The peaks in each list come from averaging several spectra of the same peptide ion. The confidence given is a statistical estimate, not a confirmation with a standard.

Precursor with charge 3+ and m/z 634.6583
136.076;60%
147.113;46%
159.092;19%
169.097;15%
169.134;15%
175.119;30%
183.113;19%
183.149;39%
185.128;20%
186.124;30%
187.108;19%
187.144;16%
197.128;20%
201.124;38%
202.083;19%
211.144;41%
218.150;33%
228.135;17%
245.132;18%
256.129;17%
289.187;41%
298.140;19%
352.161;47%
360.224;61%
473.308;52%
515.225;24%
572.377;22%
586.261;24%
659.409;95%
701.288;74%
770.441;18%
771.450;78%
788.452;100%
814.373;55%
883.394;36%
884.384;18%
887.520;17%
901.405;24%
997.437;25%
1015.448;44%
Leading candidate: VDHYADLSNVESVIAAAK, probability 99%
Mods: none; Theoretical neutral mass: 1900.9531 Da; Matched intensity: 72%; Cleavages seen: 15 of 17
Ion assignments: 136.08 = imm(Y) | 147.11 = y1 | 185.13 = int IA | 187.11 = a2 | 201.12 = y2-NH3 | 202.08 = int SN | 218.15 = y2 | 289.19 = y3 | 352.16 = b3 | 360.22 = y4 | 473.31 = y5 | 515.23 = b4 | 572.38 = y6 | 586.26 = b5 | 659.41 = y7 | 701.29 = b6 | 770.44 = y8-H2O | 788.45 = y8 | 814.37 = b7 | 883.39 = b8-H2O | 884.38 = b8-H2O iso1 | 887.52 = y9 | 901.41 = b8 | 997.44 = b9-H2O | 1015.45 = b9

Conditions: Organism of origin: Escherichia coli. Fragmentation method: HCD.